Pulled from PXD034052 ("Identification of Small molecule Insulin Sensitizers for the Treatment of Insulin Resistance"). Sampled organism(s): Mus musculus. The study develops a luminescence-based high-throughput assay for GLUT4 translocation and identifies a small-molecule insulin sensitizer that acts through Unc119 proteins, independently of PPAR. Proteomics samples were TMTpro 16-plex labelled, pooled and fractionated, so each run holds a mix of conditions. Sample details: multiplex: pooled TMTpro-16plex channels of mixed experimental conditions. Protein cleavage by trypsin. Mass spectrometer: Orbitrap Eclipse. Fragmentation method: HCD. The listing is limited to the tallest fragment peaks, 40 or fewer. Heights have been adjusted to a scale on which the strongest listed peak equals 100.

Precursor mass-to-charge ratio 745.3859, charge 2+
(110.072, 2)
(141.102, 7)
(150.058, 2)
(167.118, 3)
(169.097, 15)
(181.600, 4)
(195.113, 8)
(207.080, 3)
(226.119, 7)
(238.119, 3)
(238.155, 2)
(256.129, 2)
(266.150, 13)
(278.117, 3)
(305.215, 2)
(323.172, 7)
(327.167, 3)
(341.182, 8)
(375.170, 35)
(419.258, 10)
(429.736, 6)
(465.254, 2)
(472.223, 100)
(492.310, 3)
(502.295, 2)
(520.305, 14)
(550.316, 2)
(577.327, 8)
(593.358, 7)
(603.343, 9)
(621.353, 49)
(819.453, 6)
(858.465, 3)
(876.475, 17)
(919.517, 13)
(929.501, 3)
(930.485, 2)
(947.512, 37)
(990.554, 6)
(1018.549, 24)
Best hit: (+304.21)-NTTPTGAAPPAGM [0.99]
Calculated mass: 1488.7567 Da
Error: +0.4 ppm
Matched intensity: 92%
Bond coverage: 11 of 12
From protein: Microtubule-associated protein 4 (Map4, P27546)
Precursor neutral mass: 1488.757 Da
Cleavage: one end was not made by the enzyme
Annotated peaks:
m/z 150.058: y1
m/z 207.080: y2
m/z 278.117: y3
m/z 375.170: y4
m/z 472.223: y5
m/z 419.258: b1
m/z 520.305: b2
m/z 621.353: b3
m/z 819.453: b5
m/z 876.475: b6
m/z 947.512: b7
m/z 1018.549: b8
m/z 502.295: b2-H2O
m/z 603.343: b3-H2O
m/z 858.465: b6-H2O
m/z 929.501: b7-H2O
m/z 930.485: b7-NH3
m/z 492.310: a2
m/z 593.358: a3
m/z 919.517: a7
m/z 990.554: a8
m/z 141.102: int(AP-CO)
m/z 167.118: int(PP-CO)
m/z 169.097: int(AP)
m/z 195.113: int(PP)
m/z 226.119: int(PAG)
m/z 238.119: int(PTG-H2O)
m/z 256.129: int(PTG)
m/z 266.150: int(APP)
m/z 323.172: int(PPAG)
m/z 327.167: int(PTGA)
m/z 305.215: cleaved tag